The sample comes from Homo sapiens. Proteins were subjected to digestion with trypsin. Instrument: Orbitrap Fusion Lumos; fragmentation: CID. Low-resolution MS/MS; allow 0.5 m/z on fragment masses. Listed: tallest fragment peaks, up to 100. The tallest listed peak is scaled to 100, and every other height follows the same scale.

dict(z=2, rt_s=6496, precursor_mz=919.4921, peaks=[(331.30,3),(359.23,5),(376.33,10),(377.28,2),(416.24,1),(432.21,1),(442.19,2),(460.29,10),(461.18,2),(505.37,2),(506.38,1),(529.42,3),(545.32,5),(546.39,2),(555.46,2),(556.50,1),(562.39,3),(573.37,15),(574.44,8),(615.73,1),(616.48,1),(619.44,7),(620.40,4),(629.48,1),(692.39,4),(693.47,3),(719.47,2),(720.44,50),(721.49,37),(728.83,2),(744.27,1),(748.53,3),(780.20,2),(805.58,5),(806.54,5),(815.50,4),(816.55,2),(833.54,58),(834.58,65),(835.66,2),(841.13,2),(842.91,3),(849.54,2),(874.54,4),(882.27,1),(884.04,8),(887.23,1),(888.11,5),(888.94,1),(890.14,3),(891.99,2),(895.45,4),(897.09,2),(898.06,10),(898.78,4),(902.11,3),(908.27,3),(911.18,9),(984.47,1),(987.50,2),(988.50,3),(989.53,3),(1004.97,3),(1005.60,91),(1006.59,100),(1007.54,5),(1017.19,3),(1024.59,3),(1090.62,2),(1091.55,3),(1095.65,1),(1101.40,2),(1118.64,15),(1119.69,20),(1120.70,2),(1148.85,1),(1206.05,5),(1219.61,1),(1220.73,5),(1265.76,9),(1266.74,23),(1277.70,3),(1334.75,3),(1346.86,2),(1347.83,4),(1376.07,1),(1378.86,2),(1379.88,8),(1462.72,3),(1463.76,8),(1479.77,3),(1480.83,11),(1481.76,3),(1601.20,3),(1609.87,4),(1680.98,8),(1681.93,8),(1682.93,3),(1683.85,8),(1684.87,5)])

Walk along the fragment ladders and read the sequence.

Given a precursor m/z of 919.4921 and a charge of 2+, the neutral mass equals 1836.970 Da.

Beginning at water plus a proton (19.018), read the y ions from the C-terminus:
y1 376.33: +357.31 = K(+229.16)
y2 505.37: +129.04 = E
y3 619.44: +114.07 = N
y4 748.53: +129.09 = E
y6 1005.60: +257.07 = possibly A + W, or C(+57.02) + P, or E + Q, or R + T
y7 1118.64: +113.04 = L/I
y8 1265.76: +147.12 = F
y10 1479.77: +214.01 = possibly D + V, or L/I + T
End of the y ladder to MH+: 358.21 = E with the terminal +229.16

With a proton (1.007) as the starting point, the b ladder from the N-terminus reads:
b1 359.23: +358.22 = E with the terminal +229.16
b2 460.29: +101.06 = T
b3 573.37: +113.08 = L/I
b4 720.44: +147.07 = F
b5 833.54: +113.10 = L/I
b7 1090.62: +257.08 = possibly A + W, or C(+57.02) + P, or E + Q, or R + T
b? 1462.72: +372.10 = tentatively W + W
Remainder from the last b ion to MH+ minus water: 357.25 = K(+229.16)

Partial sequence: [TMT6plex]-ETLFL[gap 257.08]ENEK[TMT6plex]. Any L could be I.

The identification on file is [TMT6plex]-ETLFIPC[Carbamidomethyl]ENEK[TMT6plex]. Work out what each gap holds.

257.08 = PC[Carbamidomethyl] (calculated 257.083)
Calculated mass 1836.970 Da; observed 1836.970 Da.

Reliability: high
Peaks accounted for:
m/z 376.33: y1
m/z 505.37: y2
m/z 619.44: y3
m/z 748.53: y4
m/z 1005.60: y6
m/z 1118.64: y7
m/z 1265.76: y8
m/z 1479.77: y10
m/z 359.23: b1
m/z 460.29: b2
m/z 573.37: b3
m/z 720.44: b4
m/z 833.54: b5
m/z 1090.62: b7
m/z 1462.72: b10
m/z 988.50: y6-NH3
m/z 815.50: b5-H2O
m/z 331.30: a1
m/z 545.32: a3
m/z 692.39: a4
m/z 805.58: a5
m/z 377.28: y1 isotope
m/z 461.18: b2 isotope
m/z 620.40: y3 isotope
m/z 816.55: b5-H2O isotope